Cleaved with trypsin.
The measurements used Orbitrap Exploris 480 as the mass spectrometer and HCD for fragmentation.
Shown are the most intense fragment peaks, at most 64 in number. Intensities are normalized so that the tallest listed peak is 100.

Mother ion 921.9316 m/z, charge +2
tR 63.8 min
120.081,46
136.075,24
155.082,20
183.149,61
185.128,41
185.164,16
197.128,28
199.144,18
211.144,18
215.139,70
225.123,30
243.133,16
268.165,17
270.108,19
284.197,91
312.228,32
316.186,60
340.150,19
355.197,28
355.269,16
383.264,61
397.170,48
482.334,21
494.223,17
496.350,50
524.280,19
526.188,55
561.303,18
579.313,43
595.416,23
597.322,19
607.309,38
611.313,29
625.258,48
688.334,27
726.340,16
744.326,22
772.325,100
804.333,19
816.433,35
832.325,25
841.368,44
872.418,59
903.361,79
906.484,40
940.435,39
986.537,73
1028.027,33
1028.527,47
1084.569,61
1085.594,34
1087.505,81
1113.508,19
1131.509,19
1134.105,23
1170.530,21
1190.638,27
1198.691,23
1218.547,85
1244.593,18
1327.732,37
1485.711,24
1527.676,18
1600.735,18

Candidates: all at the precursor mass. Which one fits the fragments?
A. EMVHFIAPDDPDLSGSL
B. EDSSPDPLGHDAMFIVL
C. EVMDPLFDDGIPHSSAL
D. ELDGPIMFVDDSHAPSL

D fits best.

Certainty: 0.99
What each peak is:
ion	m/z
y11	1218.547
y10	1087.505
a2	215.139
y3	316.186
b4-H2O	397.170
immonium F	120.081
y8	841.368
y9	940.435
b6-H2O	607.309
b2-H2O	225.123
y6	611.313
y14	1485.711
internal DGP	270.108
y5	524.280
b3-H2O	340.150
b14	1527.676
y15	1600.735
internal GPI	268.165
b5-H2O	494.223
b2	243.133
y7	726.340